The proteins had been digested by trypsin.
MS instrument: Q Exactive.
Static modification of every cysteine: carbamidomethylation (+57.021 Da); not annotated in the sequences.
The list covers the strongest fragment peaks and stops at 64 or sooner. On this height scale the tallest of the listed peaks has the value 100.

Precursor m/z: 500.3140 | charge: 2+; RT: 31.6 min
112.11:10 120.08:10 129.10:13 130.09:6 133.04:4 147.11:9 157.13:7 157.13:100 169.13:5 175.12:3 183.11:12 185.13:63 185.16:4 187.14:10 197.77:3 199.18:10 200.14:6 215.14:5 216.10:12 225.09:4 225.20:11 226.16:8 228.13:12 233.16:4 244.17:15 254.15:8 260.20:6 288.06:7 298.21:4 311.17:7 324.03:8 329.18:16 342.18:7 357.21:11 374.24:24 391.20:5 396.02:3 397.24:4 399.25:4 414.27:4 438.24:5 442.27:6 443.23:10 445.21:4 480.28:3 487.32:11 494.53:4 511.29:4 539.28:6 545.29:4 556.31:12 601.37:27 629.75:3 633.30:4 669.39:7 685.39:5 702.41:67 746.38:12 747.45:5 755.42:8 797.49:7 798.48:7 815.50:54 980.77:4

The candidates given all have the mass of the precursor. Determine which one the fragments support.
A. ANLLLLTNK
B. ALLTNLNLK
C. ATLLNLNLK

ALLTNLNLK, option B. Matched b and y ions: 1 for A, 10 for B and 7 for C.

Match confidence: 0.99
Identified fragments: y1-18 = 129.10 | y1-17 = 130.09 | y1 = 147.11 | a2 = 157.13 | b2 = 185.13 | int. LT-28 = 187.14 | int. NL-28 = 200.14 | int. LT = 215.14 | int. TN = 216.10 | int. NL = 228.13 | y4^2 = 244.17 | y2 = 260.20 | b3 = 298.21 | int. LTN-18 = 311.17 | int. LTN = 329.18 | int. NLN = 342.18 | y3-17 = 357.21 | y3 = 374.24 | y7-18^2 = 399.25 | int. LLTN = 442.27 | int. TNLN = 443.23 | y4 = 487.32 | y5 = 601.37 | y6-17 = 685.39 | y6 = 702.41 | y7-18 = 797.49 | y7-17 = 798.48 | y7 = 815.50